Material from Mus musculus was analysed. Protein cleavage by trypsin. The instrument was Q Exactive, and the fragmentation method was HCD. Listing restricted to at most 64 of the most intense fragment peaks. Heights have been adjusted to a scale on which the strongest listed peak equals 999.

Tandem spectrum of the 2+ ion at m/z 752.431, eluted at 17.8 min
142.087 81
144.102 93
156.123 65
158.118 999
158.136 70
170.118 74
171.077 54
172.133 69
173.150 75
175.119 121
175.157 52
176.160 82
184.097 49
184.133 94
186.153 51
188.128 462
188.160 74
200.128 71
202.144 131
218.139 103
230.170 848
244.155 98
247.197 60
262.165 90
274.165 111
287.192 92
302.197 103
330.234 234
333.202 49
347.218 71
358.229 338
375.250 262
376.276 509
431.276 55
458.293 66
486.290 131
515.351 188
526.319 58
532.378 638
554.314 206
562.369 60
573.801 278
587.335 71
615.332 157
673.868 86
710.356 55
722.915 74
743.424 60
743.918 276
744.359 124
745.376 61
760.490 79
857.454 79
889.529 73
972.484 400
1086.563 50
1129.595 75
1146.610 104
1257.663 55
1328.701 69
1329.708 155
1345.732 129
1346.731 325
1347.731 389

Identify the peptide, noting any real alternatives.
[TMT6plex]-QQEELDRK[TMT6plex] (prob. 0.99)

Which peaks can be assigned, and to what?
tag ion (230.170); a1 (330.234); b1 (358.229); y1 (376.276); a2 (458.293); b2 (486.290); y2-NH3 (515.351); y2 (532.378); a3 (587.335); b3 (615.332); precursor-H2O^2+ (743.424); precursor-NH3^2+ (743.918); y4 (760.490); b5 (857.454); y5 (889.529); b6 (972.484); y7-NH3 (1129.595)

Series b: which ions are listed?
b1, b2, b3, b5 and b6.

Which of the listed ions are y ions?
y1, y2, y4 and y5.

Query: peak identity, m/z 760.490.
m/z 760.490: y4, the last 4 residues (LDRK), charge 1+.

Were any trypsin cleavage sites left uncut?
Missed cleavages: 1; C-terminal to R7.